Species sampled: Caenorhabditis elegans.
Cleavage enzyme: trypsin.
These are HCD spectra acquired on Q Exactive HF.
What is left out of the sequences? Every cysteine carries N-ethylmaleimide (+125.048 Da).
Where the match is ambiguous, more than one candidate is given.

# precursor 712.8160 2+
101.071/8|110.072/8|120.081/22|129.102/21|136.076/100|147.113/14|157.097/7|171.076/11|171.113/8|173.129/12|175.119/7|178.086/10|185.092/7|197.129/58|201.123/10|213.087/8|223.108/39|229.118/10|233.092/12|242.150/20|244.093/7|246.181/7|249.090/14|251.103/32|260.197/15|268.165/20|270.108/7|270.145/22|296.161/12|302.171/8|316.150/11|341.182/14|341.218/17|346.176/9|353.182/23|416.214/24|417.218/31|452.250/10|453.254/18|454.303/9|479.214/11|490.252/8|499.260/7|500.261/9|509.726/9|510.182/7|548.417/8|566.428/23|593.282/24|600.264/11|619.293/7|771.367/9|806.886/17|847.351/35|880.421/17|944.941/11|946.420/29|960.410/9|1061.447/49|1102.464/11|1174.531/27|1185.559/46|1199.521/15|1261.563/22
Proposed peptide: YSLDVCEDEVK - high, 99%
PTMs: only the fixed ones
Calculated monoisotopic mass: 1423.6177 Da
Precursor error: -0.2 ppm
Matched intensity: 39%
Measured neutral mass: 1423.617 Da
Order not fixed by the main ion series: D8-E9
Explained peaks:
101.071/8 "none"|110.072/8 "none"|120.081/22 "none"|129.102/21 "y1-H2O"|136.076/100 "Y immonium"|147.113/14 "y1"|157.097/7 "none"|171.076/11 "none"|171.113/8 "none"|173.129/12 "none"|175.119/7 "none"|178.086/10 "none"|185.092/7 "none"|197.129/58 "none"|201.123/10 "none"|213.087/8 "none"|223.108/39 "a2"|229.118/10 "none"|233.092/12 "b2-H2O"|242.150/20 "none"|244.093/7 "none"|246.181/7 "y2"|249.090/14 "none"|251.103/32 "b2"|260.197/15 "none"|268.165/20 "none"|270.108/7 "none"|270.145/22 "none"|296.161/12 "none"|302.171/8 "none"|316.150/11 "int. SLD"|341.182/14 "none"|341.218/17 "none"|346.176/9 "b3-H2O"|353.182/23 "none"|416.214/24 "none"|417.218/31 "none"|452.250/10 "none"|453.254/18 "none"|454.303/9 "none"|479.214/11 "b4"|490.252/8 "y4"|499.260/7 "none"|500.261/9 "none"|509.726/9 "none"|510.182/7 "none"|548.417/8 "none"|566.428/23 "none"|593.282/24 "none"|600.264/11 "none"|619.293/7 "y5"|771.367/9 "none"|806.886/17 "none"|847.351/35 "y6"|880.421/17 "none"|944.941/11 "none"|946.420/29 "y7"|960.410/9 "none"|1061.447/49 "y8"|1102.464/11 "none"|1174.531/27 "y9"|1185.559/46 "none"|1199.521/15 "none"|1261.563/22 "y10"